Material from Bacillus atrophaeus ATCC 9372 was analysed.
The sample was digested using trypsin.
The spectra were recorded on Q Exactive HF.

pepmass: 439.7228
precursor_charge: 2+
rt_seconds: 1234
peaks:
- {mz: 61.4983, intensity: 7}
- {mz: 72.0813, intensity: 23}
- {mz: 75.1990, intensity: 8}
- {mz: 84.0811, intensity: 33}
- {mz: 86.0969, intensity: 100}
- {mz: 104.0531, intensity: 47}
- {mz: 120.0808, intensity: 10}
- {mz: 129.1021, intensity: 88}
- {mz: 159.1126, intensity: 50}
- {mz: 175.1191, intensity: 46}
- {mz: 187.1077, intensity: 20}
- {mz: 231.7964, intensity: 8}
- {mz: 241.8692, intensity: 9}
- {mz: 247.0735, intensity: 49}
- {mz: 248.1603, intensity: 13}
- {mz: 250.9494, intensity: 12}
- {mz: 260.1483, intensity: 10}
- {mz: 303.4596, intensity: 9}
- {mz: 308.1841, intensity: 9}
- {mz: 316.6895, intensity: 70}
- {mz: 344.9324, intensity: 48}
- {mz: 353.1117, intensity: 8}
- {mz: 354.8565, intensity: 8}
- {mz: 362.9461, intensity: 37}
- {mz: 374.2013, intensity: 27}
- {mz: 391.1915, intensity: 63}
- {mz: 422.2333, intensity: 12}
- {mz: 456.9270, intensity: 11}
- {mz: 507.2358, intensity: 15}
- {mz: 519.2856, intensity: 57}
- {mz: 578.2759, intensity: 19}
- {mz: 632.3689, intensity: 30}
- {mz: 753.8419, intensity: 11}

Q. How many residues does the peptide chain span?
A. It has 7 residues.

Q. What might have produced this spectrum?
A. MDIKTDR
Match confidence: firm, 99%
Alternatives: none

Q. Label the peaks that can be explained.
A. 86.0969 [Imm-L/I], 316.6895 [y5++], 391.1915 [y3], 519.2856 [y4], 247.0735 [b2], 104.0531 [Imm-M], 175.1191 [y1], 84.0811 [Imm-K-NH3], 632.3689 [y5], 374.2013 [y6++], 260.1483 [y4++]